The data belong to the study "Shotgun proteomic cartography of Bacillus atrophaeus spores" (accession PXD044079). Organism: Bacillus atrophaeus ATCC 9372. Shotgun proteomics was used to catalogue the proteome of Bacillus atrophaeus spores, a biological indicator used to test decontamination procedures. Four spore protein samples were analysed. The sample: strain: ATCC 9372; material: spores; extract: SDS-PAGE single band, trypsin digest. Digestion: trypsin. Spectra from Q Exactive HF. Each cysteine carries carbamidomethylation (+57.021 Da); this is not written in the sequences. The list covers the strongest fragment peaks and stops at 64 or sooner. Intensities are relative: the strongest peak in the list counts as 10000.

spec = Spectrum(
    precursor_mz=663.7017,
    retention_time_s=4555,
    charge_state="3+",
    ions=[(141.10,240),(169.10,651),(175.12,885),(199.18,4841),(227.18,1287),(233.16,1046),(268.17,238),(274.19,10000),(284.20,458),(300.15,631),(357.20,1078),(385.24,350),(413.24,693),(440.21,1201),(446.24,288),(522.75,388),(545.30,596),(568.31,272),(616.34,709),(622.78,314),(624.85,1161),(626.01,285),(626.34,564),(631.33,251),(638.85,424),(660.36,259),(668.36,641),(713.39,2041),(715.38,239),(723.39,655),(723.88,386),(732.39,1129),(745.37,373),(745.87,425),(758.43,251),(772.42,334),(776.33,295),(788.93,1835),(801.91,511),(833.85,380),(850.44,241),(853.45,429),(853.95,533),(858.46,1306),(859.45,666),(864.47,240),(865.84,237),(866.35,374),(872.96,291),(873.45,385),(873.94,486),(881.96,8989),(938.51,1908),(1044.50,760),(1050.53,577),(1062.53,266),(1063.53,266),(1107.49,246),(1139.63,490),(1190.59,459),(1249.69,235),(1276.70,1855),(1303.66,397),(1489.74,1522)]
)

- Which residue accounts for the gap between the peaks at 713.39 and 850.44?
  Observed difference: 137.05. Matching residue: histidine (H). Residue mass: 137.06.

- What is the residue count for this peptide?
  18 amino acid residues.

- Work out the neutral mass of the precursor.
  (m/z − 1.00728) × 3 = 1988.083 Da.

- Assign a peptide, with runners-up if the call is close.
  1. LLGELQSLREHPAVGDVR, very strong

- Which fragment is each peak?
  y2: 274.19
y16++: 881.96
a2: 199.18
y7: 713.39
y17++: 938.51
b11: 1276.70
y14++: 788.93
b16++: 858.46
b2: 227.18
PAVGD internal: 440.21
y11++: 624.85
y13++: 732.39
y7++: 357.20
y1: 175.12
y6: 616.34
b4: 413.24
b7-H2O: 723.39
PA internal: 169.10
y12++: 668.36
LGE internal: 300.15
y5: 545.30
y15++ M+1: 853.95
b10: 1139.63
b3: 284.20
y15++: 853.45
b11++: 638.85
y13-NH3++: 723.88
y16-NH3++: 873.45
a4: 385.24
y16-H2O++: 872.96
y4: 446.24
y10++: 568.31
y8: 850.44
PA-CO internal: 141.10
PAV internal: 268.17

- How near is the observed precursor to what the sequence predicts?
  Calculation gives m/z 663.7007, hence an error of +1.5 ppm.

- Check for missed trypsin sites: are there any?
  1 skipped, after R9.

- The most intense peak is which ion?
  m/z 274.19, ion y2, the last 2 residues (VR), charge 1+.